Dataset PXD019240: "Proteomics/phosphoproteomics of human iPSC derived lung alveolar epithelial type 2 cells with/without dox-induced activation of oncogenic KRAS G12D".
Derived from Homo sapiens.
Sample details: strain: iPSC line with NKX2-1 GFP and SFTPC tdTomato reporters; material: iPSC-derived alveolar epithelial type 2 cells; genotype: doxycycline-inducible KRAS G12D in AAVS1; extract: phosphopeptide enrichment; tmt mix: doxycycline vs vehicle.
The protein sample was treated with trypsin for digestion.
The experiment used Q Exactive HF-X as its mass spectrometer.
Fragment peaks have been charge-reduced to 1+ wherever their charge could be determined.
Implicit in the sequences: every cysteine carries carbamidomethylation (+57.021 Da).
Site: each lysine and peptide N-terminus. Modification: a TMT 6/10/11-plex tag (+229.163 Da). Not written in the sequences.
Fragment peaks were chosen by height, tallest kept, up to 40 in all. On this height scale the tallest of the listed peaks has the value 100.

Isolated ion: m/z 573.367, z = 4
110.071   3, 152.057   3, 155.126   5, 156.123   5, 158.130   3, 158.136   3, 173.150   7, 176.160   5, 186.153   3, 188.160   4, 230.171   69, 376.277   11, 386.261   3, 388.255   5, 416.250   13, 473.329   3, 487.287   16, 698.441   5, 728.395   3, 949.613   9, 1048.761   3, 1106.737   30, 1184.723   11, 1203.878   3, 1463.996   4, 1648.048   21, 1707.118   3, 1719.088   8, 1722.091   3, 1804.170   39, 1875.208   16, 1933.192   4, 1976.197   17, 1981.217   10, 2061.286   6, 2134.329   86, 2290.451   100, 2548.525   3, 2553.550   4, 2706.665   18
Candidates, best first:
#1 WAPGSVKPIYKK	99%
Modifications: only the fixed ones; Theoretical neutral mass: 2289.4384 Da; Intensity explained: 57%; From protein: Large ribosomal subunit protein mL66 (MRPS18A, Q9NVS2); Residues: 154-165; Species: Homo sapiens; Order not shown by the fragments: G4-S5, P8-K11
Peaks accounted for: y1 at 376.28, y5 at 1106.74, y6 at 1464.00, y9 at 1707.12, y10 at 1804.17, y11 at 1875.21, b1 at 416.25, b2 at 487.29, b5 at 728.40, b7 at 1184.72, a1 at 388.26, precursor at 2290.45, PGSVK internal at 698.44, cleaved tag at 230.17